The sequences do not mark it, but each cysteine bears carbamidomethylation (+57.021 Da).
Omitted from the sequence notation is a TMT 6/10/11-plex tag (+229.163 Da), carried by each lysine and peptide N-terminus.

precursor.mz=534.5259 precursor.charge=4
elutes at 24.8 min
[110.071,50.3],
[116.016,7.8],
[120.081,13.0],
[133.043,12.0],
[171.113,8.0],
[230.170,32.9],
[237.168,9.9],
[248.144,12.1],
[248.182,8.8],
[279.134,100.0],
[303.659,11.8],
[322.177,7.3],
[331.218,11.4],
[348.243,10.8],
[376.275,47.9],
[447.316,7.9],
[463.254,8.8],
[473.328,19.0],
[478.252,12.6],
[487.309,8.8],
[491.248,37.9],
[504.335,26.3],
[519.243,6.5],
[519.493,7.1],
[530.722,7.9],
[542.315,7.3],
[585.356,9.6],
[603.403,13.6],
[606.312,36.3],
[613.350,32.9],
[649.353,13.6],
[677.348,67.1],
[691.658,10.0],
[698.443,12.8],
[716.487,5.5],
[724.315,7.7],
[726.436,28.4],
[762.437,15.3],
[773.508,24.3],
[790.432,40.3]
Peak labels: 110.071 H immonium | 120.081 F immonium | 133.043 C(cam) immonium | 230.170 tag ion | 331.218 b1 | 376.275 y1 | 463.254 a2 | 487.309 y2-NH3 | 491.248 b2 | 504.335 y2 | 603.403 y3 | 716.487 y4 | 773.508 y5
Top candidate: TCPTCNDFHGLVQK
Reliability: 0.99
Chemical formula: C86[13C]8H149N23[15N]2O27S2
Calculated mass: 2134.0705 Da
Cleavages seen: 7 of 13
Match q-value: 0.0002
Protein match: Protein kinase C-binding protein NELL2 (NELL2, Q99435)
Precursor neutral mass: 2134.074 Da
Residues the ladder does not order: P3-H9

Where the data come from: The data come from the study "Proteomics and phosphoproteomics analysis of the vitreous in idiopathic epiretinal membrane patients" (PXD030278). The biological source of the sample is Homo sapiens. Experimental condition: material: vitreous humor. The digesting enzyme was trypsin. MS instrument: Orbitrap Exploris 480 | fragmentation: HCD.